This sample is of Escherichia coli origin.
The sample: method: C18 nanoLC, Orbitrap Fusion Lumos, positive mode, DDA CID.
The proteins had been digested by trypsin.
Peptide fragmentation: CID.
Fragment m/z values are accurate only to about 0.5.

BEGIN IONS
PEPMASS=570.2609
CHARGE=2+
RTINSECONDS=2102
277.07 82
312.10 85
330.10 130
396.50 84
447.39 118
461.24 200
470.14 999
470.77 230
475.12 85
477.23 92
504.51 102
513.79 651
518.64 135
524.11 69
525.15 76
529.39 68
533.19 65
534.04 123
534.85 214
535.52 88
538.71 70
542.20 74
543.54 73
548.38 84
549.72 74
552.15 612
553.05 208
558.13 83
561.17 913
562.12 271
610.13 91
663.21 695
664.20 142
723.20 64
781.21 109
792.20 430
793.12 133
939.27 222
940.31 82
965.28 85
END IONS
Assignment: LSFETSM(diox)HR
Match confidence: 90%
Modifications: dioxidation on M7
Chemical formula: C47H74N14O17S
Backbone bonds with an ion: 8 of 8
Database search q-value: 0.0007
From protein: Aspartate carbamoyltransferase catalytic subunit (pyrB, P0A788)
Residues: 58-66
Organism: Escherichia coli
Neutral mass: 1138.507 Da
Order not fixed by the main ion series: none
Peak annotations: {"y7²⁺": 470.14, "parent-H2O²⁺": 561.17, "y5": 663.21, "y8²⁺": 513.79, "y6": 792.20, "y4": 562.12, "y7": 939.27, "y7-H2O²⁺": 461.24, "y5 M+1": 664.20, "y6 M+1": 793.12, "b3-H2O": 330.10, "b4": 477.23, "b8": 965.28, "y3": 475.12, "y2": 312.10, "y6²⁺": 396.50, "y7 M+1": 940.31}